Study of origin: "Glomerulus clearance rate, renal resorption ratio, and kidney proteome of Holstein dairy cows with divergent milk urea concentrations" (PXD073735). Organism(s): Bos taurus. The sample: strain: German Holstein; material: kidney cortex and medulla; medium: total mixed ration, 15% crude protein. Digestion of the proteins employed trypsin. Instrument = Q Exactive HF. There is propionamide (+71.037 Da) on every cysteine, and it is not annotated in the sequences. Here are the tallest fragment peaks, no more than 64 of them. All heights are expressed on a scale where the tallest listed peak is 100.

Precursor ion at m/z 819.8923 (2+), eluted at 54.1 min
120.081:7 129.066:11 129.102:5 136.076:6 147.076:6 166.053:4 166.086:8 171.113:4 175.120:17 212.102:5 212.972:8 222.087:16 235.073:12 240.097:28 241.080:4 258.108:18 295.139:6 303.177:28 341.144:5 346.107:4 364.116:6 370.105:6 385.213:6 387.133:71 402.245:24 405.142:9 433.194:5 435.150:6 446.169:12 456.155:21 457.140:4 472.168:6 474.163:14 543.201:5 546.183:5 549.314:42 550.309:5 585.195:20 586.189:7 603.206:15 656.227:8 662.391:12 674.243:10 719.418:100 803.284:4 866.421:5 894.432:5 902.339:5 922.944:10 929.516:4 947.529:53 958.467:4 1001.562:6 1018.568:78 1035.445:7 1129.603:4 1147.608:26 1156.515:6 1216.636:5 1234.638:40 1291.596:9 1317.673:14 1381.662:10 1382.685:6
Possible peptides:
#1 EQM(ox)SEAEVGLFVQR: almost certain, 99%
Share of listed intensity explained: 73%
Backbone bonds with an ion: 11 of 13
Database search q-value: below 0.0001
Protein: Enoyl-CoA hydratase domain-containing protein 2, mitochondrial (ECHDC2, Q2TBT3)
Position in protein: 104-117
Species: Bos taurus
Stretches of unproven order: E1-Q2, E7-V8
Assigned peaks:
120.081 7 F immonium
129.066 11 unassigned
129.102 5 unassigned
136.076 6 unassigned
147.076 6 unassigned
166.053 4 unassigned
166.086 8 unassigned
171.113 4 int. GL
175.120 17 y1+
212.102 5 unassigned
212.972 8 unassigned
222.087 16 unassigned
235.073 12 int. M(ox)S
240.097 28 b2-H2O+
241.080 4 b2-NH3+
258.108 18 b2+
295.139 6 unassigned
303.177 28 y2+
341.144 5 b3-CH4SO+
346.107 4 int. M(ox)SE-H2O
364.116 6 int. M(ox)SE
370.105 6 unassigned
385.213 6 unassigned
387.133 71 b3-H2O+
402.245 24 y3+
405.142 9 b3+
433.194 5 unassigned
435.150 6 int. M(ox)SEA
446.169 12 unassigned
456.155 21 unassigned
457.140 4 unassigned
472.168 6 unassigned
474.163 14 b4-H2O+
543.201 5 unassigned
546.183 5 unassigned
549.314 42 y4+
550.309 5 unassigned
585.195 20 unassigned
586.189 7 unassigned
603.206 15 b5-H2O+
656.227 8 unassigned
662.391 12 y5+
674.243 10 b6-H2O+
719.418 100 y6+
803.284 4 b7-H2O+
866.421 5 unassigned
894.432 5 unassigned
902.339 5 unassigned
922.944 10 unassigned
929.516 4 y8-H2O+
947.529 53 y8+
958.467 4 unassigned
1001.562 6 unassigned
1018.568 78 y9+
1035.445 7 unassigned
1129.603 4 y10-H2O+
1147.608 26 y10+
1156.515 6 unassigned
1216.636 5 y11-H2O+
1234.638 40 y11+
1291.596 9 unassigned
1317.673 14 y12-CH4SO+
1381.662 10 y12+
1382.685 6 unassigned